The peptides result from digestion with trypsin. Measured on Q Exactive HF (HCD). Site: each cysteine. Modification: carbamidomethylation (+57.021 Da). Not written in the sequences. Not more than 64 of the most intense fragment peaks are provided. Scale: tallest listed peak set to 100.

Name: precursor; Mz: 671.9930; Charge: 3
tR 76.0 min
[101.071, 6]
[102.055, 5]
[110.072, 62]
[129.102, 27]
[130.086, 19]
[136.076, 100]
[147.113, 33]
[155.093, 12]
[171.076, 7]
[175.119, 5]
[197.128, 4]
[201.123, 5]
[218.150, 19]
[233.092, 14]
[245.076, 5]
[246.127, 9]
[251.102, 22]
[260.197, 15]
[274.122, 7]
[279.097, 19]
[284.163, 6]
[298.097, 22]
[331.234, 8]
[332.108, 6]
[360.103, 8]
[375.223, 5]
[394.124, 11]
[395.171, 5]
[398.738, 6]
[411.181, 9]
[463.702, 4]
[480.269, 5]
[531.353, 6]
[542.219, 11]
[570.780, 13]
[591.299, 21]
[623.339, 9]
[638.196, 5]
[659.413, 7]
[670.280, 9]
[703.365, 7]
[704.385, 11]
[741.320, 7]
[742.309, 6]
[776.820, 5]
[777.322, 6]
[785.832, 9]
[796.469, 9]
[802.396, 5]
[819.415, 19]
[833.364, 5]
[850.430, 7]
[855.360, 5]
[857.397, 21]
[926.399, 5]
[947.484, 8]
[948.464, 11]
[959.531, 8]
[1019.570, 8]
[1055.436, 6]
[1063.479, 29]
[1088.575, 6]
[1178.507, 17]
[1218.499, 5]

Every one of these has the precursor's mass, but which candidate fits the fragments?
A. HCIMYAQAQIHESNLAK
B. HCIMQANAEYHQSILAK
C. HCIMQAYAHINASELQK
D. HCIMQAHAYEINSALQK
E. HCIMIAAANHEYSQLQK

B, that is, HCIMQANAEYHQSILAK.

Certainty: almost certain
Peak labels: 136.076 imm Y; 110.072 imm H; 147.113 y1; 129.102 y1-H2O; 298.097 b2; 130.086 y1-NH3; 218.150 y2; 542.219 b4; 796.469 y7; 246.127 CI-CO internal; 785.832 b13^2; 670.280 b5; 411.181 b3; 331.234 y3; 959.531 y8; 850.430 y15-NH3^2; 659.413 y6; 274.122 CI internal; 741.320 b6; 742.309 b12^2; 1055.436 b9; 531.353 y5; 398.738 y7^2; 1088.575 y9; 777.322 b13-NH3^2; 101.071 imm Q; 776.820 b13-H2O^2; 833.364 b14-H2O^2; 201.123 y2-NH3; 855.360 b7; 926.399 b8; 1218.499 b10; 102.055 imm E; 802.396 y14^2; 480.269 y8^2; 463.702 b8^2
Another precursor seems to contribute: YDDEDISEDIK (2+), giving 260.197 y2; 279.097 b2; 375.223 y3; 394.124 b3; 591.299 y5; 638.196 b5; 704.385 y6; 819.415 y7; 1063.479 y9; 1178.507 y10